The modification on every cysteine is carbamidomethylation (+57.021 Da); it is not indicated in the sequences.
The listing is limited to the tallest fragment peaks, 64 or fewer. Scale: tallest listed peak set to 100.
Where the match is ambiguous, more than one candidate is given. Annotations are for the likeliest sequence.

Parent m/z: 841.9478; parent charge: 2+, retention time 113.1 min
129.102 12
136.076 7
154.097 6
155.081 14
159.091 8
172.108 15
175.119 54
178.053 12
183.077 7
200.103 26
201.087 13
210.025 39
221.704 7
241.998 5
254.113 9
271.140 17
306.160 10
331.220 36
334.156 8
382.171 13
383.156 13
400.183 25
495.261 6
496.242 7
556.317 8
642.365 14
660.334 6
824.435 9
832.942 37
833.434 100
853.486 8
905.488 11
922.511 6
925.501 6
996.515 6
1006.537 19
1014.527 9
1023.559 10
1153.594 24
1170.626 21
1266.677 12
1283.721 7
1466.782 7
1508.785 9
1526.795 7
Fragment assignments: 175.119: y1, 331.220: y2, 922.511: y7, 1023.559: y8, 1170.626: y9, 1283.721: y10, 642.365: y10^2, 200.103: b2, 271.140: b3, 400.183: b4, 660.334: b6, 1508.785: b13, 556.317: y4-NH3, 905.488: y7-NH3, 1006.537: y8-NH3, 1153.594: y9-NH3, 1266.677: y10-NH3, 183.077: b2-NH3, 254.113: b3-NH3, 382.171: b4-H2O, 383.156: b4-NH3, 495.261: b5-H2O, 496.242: b5-NH3, 172.108: a2, 832.942: parent-H2O^2, 833.434: parent-NH3^2, 201.087: AE internal, 136.076: imm(Y)
Putative peptide: QAAEIFTSYVLERR [0.99]
Monoisotopic mass: 1681.8788 Da | Explained intensity: 75% | Bonds covered: 8 of 13 | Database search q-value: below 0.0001 | Precursor neutral mass: 1681.881 Da | Residues whose order the peaks leave open: Q1-A2, S8-E12

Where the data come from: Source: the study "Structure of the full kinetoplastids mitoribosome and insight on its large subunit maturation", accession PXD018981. The study's record names Leishmania tarentolae and Trypanosoma cruzi cruzi. Proteins were digested with trypsin. Note that the data were acquired on Q Exactive with HCD fragmentation.